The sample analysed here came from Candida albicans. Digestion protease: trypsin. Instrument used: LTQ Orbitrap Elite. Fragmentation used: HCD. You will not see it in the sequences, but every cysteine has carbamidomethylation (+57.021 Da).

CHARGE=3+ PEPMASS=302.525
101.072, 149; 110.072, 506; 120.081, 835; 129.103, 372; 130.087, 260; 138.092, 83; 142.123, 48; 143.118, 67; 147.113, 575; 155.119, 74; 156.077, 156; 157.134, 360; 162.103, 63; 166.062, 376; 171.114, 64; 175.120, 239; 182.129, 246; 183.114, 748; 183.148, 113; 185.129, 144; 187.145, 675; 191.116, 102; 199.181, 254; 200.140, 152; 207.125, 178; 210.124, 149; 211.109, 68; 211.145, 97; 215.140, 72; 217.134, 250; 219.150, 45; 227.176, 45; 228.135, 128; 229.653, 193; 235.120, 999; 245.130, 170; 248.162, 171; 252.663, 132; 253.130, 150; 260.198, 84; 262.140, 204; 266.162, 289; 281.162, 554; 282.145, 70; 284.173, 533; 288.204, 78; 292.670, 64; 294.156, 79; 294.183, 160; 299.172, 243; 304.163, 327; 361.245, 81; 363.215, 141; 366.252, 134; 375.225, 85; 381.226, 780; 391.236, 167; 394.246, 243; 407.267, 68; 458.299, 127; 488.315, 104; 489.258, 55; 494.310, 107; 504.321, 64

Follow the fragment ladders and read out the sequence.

Precursor m/z 302.525, charge 3+, neutral mass 904.553 Da.

y ions: C-terminus first, starting mass water plus a proton (19.018):
y1 147.113: +128.095 = K
y2 284.173: +137.060 = H
y3 381.226: +97.053 = P
y4 494.310: +113.084 = L/I
Gap between the last y ion and the whole peptide (MH+): 411.25 = residues left unassigned

b series from the N-terminal end, starting value H+ (1.007):
b2 228.135: +227.128 = possibly A + R, or L/I + N, or Q + V (order not shown)
b3 299.172: +71.037 = A

Across the two ladders, b 299.172 to the complement of y 494.310: 113.09 = L/I

These singly charged ions give only part of the sequence: [gap 227.128]ALLPHK. Mass does not tell L from I, so L stands for either.

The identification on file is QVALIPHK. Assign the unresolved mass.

- QV: calculated 227.127, observed 227.128
The whole peptide comes to 904.549 Da, against 904.553 measured.

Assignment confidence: very high
Explained peaks:
a1 101.07
immonium H 110.07
y1-18 129.10
y1-17 130.09
y1 147.11
y3^2+ 191.12
a2 200.14
b2-18 210.12
b2-17 211.11
b2 228.14
y2-18 266.16
b3-18 281.16
b3-17 282.15
y2 284.17
b3 299.17
y3-18 363.22
y3 381.23
b4-18 394.25
y4 494.31